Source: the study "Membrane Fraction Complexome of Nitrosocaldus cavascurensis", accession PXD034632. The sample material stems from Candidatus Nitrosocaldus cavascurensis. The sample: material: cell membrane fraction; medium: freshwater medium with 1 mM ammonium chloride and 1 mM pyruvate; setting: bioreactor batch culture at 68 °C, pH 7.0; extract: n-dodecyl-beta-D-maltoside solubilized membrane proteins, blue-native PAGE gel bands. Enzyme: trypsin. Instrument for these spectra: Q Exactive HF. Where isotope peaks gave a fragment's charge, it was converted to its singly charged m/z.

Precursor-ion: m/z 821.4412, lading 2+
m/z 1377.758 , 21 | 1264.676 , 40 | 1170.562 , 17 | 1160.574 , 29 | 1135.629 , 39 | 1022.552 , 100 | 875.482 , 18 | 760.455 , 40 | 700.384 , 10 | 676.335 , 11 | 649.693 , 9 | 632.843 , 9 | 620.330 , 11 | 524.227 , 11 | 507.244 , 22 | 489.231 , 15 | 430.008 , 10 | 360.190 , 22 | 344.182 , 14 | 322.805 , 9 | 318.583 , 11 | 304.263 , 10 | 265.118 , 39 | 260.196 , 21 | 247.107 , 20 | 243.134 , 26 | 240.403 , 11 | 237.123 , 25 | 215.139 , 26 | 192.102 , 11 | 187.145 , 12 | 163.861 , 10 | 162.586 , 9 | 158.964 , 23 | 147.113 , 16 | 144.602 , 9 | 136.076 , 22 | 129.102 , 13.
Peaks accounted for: y1 +K at 147.11, y2 +L at 260.20, y7 at 760.46, y8 +D at 875.48, y9 +F at 1022.55, y10 +I at 1135.63, y11 +E at 1264.68, y11^2 at 632.84, y12 +I at 1377.76, b2 +YT at 265.12, b4 +IE at 507.24, b5 +I at 620.33, y1-18 at 129.10, b2-18 at 247.11, b3-18 at 360.19, b4-18 at 489.23, a2 at 237.12, TI-28 internal at 187.15, TI internal at 215.14, IE internal at 243.13, TIE internal at 344.18, imm. Y at 136.08
Putative peptide: YTIEIFDGDKSILK
Posterior probability: 0.99
PTMs: none
Molecular formula: C76H120N16O24
Theoretical neutral mass: 1640.8661 Da
Error: +1.0 ppm
Matched intensity: 74%
Protein match: Uncharacterized protein (NCAV_1181, A0A2K5ARR9)
Location: 286-299
Precursor neutral mass: 1640.868 Da
Stretches of unproven order: Y1-T2, G8-I12